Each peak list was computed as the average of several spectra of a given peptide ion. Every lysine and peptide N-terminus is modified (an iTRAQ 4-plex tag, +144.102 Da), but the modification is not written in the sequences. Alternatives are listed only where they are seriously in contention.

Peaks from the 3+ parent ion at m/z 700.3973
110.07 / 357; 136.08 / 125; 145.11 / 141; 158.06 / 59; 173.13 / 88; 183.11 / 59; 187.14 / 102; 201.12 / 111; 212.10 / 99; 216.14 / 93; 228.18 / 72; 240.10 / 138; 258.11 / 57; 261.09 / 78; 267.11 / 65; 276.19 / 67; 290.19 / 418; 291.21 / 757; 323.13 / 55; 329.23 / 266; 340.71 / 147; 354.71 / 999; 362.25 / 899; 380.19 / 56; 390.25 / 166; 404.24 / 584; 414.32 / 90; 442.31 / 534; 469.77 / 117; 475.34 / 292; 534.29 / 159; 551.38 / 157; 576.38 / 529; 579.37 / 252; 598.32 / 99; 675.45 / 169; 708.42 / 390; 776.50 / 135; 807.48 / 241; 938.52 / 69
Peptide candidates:
  AILHEVMEQQTVTIAK (prob. 99%)
Mods: only the fixed ones
Formula: C87[13C]6H159N23[15N]2O27S
Monoisotopic mass: 2098.1700 Da
Explained intensity: 90%
Stretches of unproven order: none
Peak labels: 354.71 = b5++ | 362.25 = y2 | 291.21 = y1 | 404.24 = b6++ | 442.31 = b3 | 576.38 = y4 | 290.19 = b4++ | 708.42 = b5 | 110.07 = imm. H | 475.34 = y3 | 329.23 = b2 | 579.37 = b4 | 807.48 = b6 | 675.45 = y5 | 534.29 = b8++ | 551.38 = a4 | 145.11 = whole tag | 240.10 = int(EQ-H2O) | 776.50 = y6 | 469.77 = b7++ | 201.12 = int(TV) | 598.32 = b9++ | 216.14 = b1 | 414.32 = a3 | 173.13 = int(TV-CO) | 261.09 = int(ME) | 938.52 = b7 | 267.11 = int(HE) | 183.11 = int(TV-H2O) | 258.11 = int(EQ) | 380.19 = int(LHE)

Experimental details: Sampled organism(s): Plasmodium falciparum. The experiment used HCD for fragmentation.